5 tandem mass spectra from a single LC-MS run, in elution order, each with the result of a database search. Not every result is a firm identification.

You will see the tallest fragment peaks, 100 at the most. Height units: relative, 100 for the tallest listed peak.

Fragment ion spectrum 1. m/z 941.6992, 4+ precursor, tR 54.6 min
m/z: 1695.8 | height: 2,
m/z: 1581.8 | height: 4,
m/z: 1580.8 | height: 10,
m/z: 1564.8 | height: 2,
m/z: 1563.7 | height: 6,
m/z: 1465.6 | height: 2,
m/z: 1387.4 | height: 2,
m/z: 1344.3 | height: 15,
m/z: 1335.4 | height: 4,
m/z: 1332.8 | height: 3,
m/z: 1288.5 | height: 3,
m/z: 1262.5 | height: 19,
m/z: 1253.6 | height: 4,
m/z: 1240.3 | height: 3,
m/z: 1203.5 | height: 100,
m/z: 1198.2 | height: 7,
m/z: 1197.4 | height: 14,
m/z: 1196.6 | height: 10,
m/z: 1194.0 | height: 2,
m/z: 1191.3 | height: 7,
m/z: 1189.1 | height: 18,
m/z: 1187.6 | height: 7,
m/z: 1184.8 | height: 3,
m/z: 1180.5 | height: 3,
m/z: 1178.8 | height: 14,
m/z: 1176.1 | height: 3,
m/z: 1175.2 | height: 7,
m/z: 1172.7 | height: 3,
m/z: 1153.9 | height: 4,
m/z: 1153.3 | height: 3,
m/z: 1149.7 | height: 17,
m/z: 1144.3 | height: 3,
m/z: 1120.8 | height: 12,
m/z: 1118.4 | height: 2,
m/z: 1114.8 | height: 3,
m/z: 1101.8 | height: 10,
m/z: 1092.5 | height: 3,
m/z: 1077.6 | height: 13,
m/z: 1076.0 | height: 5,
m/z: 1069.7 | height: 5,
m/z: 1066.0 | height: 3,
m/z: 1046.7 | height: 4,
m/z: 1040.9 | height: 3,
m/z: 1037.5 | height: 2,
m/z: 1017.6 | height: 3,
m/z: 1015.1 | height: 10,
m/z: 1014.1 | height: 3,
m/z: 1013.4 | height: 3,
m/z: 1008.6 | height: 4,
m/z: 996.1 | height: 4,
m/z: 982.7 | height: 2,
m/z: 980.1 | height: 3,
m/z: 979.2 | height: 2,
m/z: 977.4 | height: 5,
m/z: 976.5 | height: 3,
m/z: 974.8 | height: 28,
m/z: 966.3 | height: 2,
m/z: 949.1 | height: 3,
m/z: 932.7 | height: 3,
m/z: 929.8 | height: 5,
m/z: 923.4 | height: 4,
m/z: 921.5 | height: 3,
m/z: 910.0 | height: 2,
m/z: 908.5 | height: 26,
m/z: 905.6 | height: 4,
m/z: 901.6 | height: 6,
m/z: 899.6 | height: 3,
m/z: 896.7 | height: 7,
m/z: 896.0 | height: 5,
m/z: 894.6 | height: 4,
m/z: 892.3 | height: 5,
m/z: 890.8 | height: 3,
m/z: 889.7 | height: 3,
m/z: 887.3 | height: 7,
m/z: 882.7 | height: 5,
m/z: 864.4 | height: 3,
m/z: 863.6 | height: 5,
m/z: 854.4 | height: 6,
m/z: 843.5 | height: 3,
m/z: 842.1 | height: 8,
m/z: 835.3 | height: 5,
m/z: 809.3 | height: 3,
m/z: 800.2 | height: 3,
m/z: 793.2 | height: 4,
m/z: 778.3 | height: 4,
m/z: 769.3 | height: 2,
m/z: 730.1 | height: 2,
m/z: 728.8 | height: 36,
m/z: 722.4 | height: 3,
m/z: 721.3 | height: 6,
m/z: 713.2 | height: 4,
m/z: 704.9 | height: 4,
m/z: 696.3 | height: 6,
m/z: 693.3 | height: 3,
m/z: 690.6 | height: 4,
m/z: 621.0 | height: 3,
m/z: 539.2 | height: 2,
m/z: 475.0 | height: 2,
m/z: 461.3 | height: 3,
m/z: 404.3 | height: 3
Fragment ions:
  404.3 b2
  461.3 b3
  539.2 y5
  713.2 y7
  721.3 b5
  722.4 b5 M+1
  728.8 b17^3
  778.3 b6
  887.3 y9
  892.3 b8
  908.5 b14^2
  974.8 y20^2
  1015.1 y29^3
  1077.6 b10
  1118.4 y12
  1120.8 y32^3
  1189.1 y22^2
  1197.4 b33^3
  1262.5 y23^2
  1344.3 y24^2
  1580.8 y17
  1581.8 y17 M+1
  1695.8 y18
Best candidate: [TMT6plex]-SSGPYGGGGQYFAK[TMT6plex]PRN[Deamidated]QGGYGGSSSSSSYGSGR
Reliability: 0.75
Competing matches: [TMT6plex]-SSGPYGGGGQYFAK[TMT6plex]PRNQ[Deamidated]GGYGGSSSSSSYGSGR (0.15)
The fragments leave the site open.
From protein: Heterogeneous nuclear ribonucleoprotein A1 (HNRNPA1, P09651) | Position in protein: 337-370 | Neutral mass: 3762.768 Da

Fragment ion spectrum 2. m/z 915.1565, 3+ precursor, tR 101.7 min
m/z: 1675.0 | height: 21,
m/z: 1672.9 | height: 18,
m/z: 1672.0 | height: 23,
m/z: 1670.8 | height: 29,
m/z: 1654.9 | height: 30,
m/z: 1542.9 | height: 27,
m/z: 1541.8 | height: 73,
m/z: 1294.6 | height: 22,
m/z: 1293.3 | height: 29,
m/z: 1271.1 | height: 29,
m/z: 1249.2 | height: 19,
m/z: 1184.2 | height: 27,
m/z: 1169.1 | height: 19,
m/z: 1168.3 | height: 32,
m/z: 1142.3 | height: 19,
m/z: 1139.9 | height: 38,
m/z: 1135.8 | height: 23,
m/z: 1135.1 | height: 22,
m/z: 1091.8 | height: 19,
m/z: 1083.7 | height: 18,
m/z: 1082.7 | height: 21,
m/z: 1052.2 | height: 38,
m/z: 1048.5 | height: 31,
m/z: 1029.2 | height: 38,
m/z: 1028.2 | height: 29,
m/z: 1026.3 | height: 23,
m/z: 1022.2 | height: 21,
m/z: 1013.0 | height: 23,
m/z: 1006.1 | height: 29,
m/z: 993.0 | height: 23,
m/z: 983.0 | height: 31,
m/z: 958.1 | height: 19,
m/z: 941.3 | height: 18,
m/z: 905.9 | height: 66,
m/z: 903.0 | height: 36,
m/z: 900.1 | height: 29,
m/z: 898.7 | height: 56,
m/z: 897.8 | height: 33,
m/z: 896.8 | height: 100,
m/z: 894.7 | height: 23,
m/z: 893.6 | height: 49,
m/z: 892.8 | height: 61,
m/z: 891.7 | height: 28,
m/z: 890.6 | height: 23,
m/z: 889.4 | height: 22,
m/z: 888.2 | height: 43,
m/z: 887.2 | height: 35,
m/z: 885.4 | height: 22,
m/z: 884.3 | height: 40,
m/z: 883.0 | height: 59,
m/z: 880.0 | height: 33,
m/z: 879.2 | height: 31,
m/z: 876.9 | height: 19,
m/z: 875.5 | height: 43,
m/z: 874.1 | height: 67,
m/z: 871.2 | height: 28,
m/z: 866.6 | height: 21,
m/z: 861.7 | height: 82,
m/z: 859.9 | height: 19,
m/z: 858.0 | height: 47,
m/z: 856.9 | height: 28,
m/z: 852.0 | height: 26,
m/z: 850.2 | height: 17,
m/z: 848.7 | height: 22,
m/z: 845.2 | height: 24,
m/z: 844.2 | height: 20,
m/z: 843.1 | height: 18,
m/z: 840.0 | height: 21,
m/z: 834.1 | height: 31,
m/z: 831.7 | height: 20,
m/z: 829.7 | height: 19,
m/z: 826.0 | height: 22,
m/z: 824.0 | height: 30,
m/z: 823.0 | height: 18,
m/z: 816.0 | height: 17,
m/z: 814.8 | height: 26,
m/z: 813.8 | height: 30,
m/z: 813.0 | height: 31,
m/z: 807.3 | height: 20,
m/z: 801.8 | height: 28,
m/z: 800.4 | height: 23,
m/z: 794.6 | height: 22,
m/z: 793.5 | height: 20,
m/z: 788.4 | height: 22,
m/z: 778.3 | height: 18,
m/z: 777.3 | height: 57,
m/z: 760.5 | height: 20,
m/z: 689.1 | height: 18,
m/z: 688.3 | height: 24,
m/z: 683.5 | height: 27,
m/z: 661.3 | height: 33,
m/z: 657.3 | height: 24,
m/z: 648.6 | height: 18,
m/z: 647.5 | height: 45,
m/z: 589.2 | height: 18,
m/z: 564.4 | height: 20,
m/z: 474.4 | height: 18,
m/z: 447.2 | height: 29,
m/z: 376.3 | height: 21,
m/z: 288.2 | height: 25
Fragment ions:
  376.3 y1
  447.2 y2
  474.4 b2
  589.2 b3
  647.5 y4
  648.6 y4 M+1
  683.5 b10^2
  760.5 y5
  858.0 y13^2
  861.7 y6
  983.0 b15-H2O^2
  1048.5 b16^2
  1135.1 y18^2
  1294.6 b9
Best candidate: [TMT6plex]-EDDRVAIHEAMEQQTISIAK[TMT6plex] isolated at M+1
Reliability: 0.99
Modifications: a TMT 6/10/11-plex tag on the N-terminus and a TMT 6/10/11-plex tag on K20 | Monoisotopic mass: 2741.4424 Da | From protein: DNA replication licensing factor MCM5 (MCM5, P33992) | Position in protein: 452-471 | Neutral mass: 2742.448 Da (M+1 peak) | Residues the ladder does not order: E1-D2, R4-I7, H8-E9, M11-Q14, S17-I18

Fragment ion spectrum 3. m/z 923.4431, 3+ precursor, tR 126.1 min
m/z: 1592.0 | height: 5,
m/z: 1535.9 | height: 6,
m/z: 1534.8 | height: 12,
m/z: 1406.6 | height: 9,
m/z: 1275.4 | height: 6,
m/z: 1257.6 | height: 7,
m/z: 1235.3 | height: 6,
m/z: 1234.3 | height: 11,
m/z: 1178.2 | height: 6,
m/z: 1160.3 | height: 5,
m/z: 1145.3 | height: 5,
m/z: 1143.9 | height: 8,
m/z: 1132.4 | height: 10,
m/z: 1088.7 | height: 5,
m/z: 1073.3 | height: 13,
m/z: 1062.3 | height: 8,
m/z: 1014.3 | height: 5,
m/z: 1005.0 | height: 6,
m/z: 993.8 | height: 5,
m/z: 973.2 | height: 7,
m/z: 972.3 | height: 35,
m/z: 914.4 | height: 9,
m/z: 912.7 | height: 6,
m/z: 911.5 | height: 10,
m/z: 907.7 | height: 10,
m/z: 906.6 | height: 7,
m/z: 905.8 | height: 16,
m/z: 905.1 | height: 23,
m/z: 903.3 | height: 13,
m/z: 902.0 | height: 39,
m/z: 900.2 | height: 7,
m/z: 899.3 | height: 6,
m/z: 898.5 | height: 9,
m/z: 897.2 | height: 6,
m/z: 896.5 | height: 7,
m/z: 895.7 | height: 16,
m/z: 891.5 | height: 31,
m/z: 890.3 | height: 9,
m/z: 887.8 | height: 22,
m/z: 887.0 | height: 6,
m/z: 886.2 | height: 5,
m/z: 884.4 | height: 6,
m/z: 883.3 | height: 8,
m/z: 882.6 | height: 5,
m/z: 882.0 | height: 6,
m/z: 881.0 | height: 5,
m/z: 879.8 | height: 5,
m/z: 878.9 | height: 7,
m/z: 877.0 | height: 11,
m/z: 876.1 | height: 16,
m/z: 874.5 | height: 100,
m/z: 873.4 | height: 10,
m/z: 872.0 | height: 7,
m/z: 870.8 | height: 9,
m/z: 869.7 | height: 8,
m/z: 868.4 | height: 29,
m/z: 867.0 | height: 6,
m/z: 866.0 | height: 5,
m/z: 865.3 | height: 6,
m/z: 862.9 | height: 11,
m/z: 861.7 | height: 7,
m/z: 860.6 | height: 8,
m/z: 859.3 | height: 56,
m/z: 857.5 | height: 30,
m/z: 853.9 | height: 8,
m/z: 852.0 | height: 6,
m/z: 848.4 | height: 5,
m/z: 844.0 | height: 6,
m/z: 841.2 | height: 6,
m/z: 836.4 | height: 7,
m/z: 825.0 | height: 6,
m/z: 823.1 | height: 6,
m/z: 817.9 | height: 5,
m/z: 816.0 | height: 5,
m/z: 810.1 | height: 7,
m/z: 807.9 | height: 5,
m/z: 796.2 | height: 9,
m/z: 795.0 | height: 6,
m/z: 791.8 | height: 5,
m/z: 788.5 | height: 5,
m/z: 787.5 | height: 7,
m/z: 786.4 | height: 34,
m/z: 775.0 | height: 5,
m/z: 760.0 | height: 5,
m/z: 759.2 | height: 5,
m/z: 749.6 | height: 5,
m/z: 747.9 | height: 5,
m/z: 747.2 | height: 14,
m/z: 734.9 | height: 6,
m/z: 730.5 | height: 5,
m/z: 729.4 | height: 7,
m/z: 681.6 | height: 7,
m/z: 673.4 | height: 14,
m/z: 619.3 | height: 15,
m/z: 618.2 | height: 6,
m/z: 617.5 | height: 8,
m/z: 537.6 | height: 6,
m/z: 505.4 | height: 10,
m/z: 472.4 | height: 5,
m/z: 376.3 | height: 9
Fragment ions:
  617.5 y9^2
  619.3 y3
  673.4 b4 or y10-NH3^2
  681.6 y10^2
  747.2 y4 or y11^2
  786.4 b5
  787.5 b5 M+1
  848.4 y13^2
  873.4 b14-H2O^2
  876.1 y5
  877.0 y5 M+1
  890.3 y14-NH3^2 or y14-H2O^2
  898.5 y14^2
  972.3 b6
  973.2 b6 M+1
  1062.3 y7
  1073.3 b7
  1132.4 b18^2 or a8
  1234.3 y9
  1235.3 y9 M+1
  1275.4 b9
  1406.6 b10
Best candidate: [TMT6plex]-DNLTLWTSDMQGDGEEQNK[TMT6plex]E
Reliability: 0.99
Modifications: a TMT 6/10/11-plex tag on the N-terminus and a TMT 6/10/11-plex tag on K19 | Monoisotopic mass: 2767.3012 Da | Precursor mass error: +2.2 ppm | From protein: 14-3-3 protein epsilon (YWHAE, P62258) | Position in protein: 226-245 | Neutral mass: 2767.307 Da | Residues the ladder does not order: D1-L5, S8-D9, G12-D13, G14-E15, E16-Q17, N18-E20

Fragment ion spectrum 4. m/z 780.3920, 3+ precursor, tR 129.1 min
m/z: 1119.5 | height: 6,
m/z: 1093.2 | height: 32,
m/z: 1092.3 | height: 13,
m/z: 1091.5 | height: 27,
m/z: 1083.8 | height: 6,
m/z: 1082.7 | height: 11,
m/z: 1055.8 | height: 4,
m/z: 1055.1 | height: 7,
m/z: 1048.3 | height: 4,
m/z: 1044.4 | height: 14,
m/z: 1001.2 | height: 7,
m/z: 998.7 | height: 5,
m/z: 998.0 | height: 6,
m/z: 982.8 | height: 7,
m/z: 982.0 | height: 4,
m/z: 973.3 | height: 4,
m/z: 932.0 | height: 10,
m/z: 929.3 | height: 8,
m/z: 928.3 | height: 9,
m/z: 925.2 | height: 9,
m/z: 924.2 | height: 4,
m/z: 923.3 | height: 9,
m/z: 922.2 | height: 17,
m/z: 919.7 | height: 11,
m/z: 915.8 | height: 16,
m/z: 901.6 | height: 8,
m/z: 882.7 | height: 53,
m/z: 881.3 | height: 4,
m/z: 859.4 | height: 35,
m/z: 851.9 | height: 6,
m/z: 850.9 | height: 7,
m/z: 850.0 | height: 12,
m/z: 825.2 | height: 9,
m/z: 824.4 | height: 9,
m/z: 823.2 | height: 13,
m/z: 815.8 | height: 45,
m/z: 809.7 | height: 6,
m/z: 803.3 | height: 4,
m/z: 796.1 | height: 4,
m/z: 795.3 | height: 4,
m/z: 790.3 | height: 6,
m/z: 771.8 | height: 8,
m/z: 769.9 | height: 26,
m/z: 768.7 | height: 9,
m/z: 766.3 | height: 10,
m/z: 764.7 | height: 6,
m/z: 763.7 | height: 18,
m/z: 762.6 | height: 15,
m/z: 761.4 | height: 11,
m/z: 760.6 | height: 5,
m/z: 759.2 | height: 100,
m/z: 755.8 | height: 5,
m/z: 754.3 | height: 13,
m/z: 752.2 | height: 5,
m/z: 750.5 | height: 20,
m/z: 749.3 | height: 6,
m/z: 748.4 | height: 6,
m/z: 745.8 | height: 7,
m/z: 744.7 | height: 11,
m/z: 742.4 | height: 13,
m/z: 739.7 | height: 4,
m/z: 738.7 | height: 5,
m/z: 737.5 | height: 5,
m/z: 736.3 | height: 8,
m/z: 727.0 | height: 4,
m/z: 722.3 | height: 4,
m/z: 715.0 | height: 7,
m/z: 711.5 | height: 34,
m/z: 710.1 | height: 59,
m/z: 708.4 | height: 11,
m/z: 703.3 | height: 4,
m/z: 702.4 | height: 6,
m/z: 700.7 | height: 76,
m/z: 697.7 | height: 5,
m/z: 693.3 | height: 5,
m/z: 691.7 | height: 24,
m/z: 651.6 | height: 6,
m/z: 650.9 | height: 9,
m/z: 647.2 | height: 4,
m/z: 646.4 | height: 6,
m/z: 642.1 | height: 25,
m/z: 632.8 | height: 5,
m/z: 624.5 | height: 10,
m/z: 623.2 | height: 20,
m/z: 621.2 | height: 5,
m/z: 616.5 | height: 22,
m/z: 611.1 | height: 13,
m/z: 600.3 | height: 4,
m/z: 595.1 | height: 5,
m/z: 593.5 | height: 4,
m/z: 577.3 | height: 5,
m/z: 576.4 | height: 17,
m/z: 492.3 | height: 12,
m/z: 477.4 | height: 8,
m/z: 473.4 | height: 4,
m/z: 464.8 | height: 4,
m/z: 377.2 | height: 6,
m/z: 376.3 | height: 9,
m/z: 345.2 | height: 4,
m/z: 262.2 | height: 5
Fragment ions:
  262.2 y2
  492.3 y4
  600.3 b3
  616.5 b9^2
  623.2 y5
  650.9 b10-H2O^2
  710.1 y6
  759.2 b12^2
  762.6 y14^2
  815.8 b13^2
  823.2 y7
  850.0 b14-H2O^2
  859.4 b14^2
  922.2 y8
  923.3 y8 M+1
  928.3 b6
Best candidate: [TMT6plex]-ELQSQISDTSVVLSMDN[Deamidated]SR
Reliability: 0.95
Modifications: a TMT 6/10/11-plex tag on the N-terminus and deamidation on N17 | Monoisotopic mass: 2338.1525 Da | Precursor mass error: +0.7 ppm | Neutral mass: 2338.154 Da | Residues the ladder does not order: E1-Q3, S4-Q5, S7-T9, S10-V11, D16-N17, S18-R19

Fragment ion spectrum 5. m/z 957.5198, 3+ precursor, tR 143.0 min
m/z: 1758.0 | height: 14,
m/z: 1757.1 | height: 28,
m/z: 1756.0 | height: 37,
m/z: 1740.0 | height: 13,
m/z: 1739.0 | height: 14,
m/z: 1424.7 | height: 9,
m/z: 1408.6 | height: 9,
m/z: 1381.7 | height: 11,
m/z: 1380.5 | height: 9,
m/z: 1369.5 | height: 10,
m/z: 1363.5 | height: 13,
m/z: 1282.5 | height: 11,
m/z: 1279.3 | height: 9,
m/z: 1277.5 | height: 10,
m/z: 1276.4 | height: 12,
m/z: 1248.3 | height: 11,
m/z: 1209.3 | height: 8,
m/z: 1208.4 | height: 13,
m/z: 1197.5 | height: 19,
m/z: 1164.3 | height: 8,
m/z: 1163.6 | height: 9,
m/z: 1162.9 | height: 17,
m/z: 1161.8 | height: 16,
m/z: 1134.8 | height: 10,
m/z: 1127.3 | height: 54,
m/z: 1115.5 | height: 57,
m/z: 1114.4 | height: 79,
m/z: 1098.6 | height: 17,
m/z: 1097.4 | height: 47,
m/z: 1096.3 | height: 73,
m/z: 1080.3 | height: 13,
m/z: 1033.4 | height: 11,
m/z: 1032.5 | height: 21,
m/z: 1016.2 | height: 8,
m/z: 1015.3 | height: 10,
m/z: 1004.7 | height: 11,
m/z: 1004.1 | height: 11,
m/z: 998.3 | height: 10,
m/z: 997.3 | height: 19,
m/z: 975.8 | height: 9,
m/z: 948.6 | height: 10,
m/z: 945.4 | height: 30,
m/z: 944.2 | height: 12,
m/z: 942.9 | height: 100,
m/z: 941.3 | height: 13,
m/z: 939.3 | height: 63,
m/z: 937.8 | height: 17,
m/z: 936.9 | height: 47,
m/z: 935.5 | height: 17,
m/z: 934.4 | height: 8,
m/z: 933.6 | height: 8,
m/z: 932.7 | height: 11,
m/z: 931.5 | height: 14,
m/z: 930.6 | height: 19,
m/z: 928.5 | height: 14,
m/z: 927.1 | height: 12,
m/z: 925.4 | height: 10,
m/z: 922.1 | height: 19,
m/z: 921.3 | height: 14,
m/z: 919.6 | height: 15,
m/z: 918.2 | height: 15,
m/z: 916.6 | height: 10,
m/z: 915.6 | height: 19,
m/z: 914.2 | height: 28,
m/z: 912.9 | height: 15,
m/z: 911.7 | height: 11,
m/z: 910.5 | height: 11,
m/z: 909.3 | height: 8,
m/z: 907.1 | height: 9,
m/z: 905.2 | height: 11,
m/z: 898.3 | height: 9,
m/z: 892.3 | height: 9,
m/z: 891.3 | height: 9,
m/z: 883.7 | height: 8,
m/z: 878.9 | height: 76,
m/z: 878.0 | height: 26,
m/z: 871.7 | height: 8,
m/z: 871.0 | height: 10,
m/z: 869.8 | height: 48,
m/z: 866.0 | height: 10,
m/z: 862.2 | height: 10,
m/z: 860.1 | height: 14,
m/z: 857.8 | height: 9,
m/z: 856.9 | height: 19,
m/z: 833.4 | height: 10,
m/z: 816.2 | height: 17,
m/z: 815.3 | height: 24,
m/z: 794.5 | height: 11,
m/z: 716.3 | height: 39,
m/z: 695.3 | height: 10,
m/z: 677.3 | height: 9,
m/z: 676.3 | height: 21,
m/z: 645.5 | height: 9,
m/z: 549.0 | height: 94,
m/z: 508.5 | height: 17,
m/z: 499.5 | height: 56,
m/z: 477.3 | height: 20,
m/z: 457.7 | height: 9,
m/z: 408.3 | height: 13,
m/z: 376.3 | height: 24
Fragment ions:
  376.3 y1
  477.3 y2
  645.5 b4
  716.3 b5
  794.5 y11^2
  815.3 b6 or y5-H2O
  833.4 y5
  878.9 y13^2
  1015.3 b8
  1114.4 b9
  1115.5 b9 M+1
  1163.6 y8
  1424.7 y10
  1756.0 y13
  1757.1 y13 M+1
Best candidate: [TMT6plex]-TVTNAVVTVPAYFNDSQRQ[Deamidated]ATK[TMT6plex] isolated at M+1
Reliability: 0.65
Competing matches: [TMT6plex]-TVTNAVVTVPAYFNDSQ[Deamidated]RQATK[TMT6plex] isolated at M+1 (0.15); [TMT6plex]-TVTNAVVTVPAYFN[Deamidated]DSQRQATK[TMT6plex] isolated at M+1 (0.10)
From protein: Heat shock cognate 71 kDa protein (HSPA8, P11142) | Position in protein: 138-159 | Neutral mass: 2869.538 Da (M+1 peak)

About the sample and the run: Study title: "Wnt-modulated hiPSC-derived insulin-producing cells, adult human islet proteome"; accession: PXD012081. The sample was taken from Homo sapiens. Conditions of this sample: run type: fraction series; material: hiPSC-derived pancreatic endocrine cells and adult pancreatic islets (mixed in TMT pool); extract: basic pH reversed-phase peptide fraction. The digesting enzyme was trypsin. Instrument: Orbitrap Fusion, CID. Fragment masses are of low resolution, good to about 0.5 m/z.